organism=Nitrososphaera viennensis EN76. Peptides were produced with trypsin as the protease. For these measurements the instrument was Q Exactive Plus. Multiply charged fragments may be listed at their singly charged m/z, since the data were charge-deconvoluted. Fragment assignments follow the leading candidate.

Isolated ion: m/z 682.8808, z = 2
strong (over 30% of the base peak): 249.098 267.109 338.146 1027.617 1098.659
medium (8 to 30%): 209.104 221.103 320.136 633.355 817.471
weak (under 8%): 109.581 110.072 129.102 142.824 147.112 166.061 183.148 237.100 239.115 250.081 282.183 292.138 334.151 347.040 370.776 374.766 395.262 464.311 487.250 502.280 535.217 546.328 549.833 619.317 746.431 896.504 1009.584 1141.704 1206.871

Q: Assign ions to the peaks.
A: y1 +K at 147.112; y5 at 546.328; y6 +S at 633.355; y7 +L at 746.431; y8 +A at 817.471; y10 +PI at 1027.617; y11 +A at 1098.659; y11(2+) at 549.833; b2 +EH at 267.109; b3 +A at 338.146; b6 +PIA at 619.317; y1-18 at 129.102; b2-18 at 249.098; b3-18 at 320.136; a2 at 239.115; internal HA at 209.104; internal API at 282.183; internal PIAL at 395.262; immonium H at 110.072

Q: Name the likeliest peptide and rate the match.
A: EHAPIALSQTGIK
Chance of being right: 99%
Other contenders: none in contention

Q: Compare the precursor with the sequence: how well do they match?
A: The calculated m/z equals 682.8803; accordingly, the error equals +0.8 ppm.

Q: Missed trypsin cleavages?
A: The peptide contains none.

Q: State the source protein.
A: 3-isopropylmalate dehydratase small subunit (leuD2, A0A060HL52), residues 72 to 84.